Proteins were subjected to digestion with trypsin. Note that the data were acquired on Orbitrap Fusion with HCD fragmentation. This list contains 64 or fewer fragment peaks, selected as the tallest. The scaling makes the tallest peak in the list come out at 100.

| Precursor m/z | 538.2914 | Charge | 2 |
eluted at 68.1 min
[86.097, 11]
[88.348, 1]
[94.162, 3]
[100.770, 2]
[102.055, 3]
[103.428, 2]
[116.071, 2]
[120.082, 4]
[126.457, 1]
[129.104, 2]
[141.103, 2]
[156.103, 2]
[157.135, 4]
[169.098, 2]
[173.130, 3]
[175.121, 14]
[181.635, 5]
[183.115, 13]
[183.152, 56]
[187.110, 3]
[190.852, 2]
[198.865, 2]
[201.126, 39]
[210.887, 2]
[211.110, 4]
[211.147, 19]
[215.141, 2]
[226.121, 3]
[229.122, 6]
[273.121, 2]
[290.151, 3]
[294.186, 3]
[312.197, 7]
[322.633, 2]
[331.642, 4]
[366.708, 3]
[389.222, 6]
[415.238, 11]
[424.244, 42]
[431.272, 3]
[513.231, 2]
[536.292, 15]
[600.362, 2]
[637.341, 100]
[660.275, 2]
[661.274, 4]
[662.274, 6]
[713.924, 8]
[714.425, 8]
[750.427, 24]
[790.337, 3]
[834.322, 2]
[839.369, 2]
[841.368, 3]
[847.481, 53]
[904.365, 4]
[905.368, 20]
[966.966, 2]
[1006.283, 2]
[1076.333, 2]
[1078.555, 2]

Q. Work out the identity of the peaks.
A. 175.12 -> y1 +R, 290.15 -> y2 +D, 389.22 -> y3 +V, 536.29 -> y4 +F, 637.34 -> y5 +T, 750.43 -> y6 +I, 847.48 -> y7 +P, 424.24 -> y7++, 229.12 -> b2 +EV, 273.12 -> y2-NH3, 366.71 -> y6-H2O++, 415.24 -> y7-H2O++, 211.11 -> b2-H2O, 102.06 -> a1, 201.13 -> a2, 183.15 -> PI-CO internal, 211.15 -> PI internal, 215.14 -> IT internal, 294.19 -> PIT-H2O internal, 312.20 -> PIT internal, 86.10 -> L/I immonium, 120.08 -> F immonium

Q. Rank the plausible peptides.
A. EVPITFVDR
Probability: 0.99

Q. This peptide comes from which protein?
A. Dolichol-phosphate mannosyltransferase subunit 1 (DPMS1, Q9LM93), residues 212 to 220; it is shared, with other genes numbering 3.

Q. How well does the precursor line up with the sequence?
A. theoretical_mz=538.2928; error=-2.5 ppm.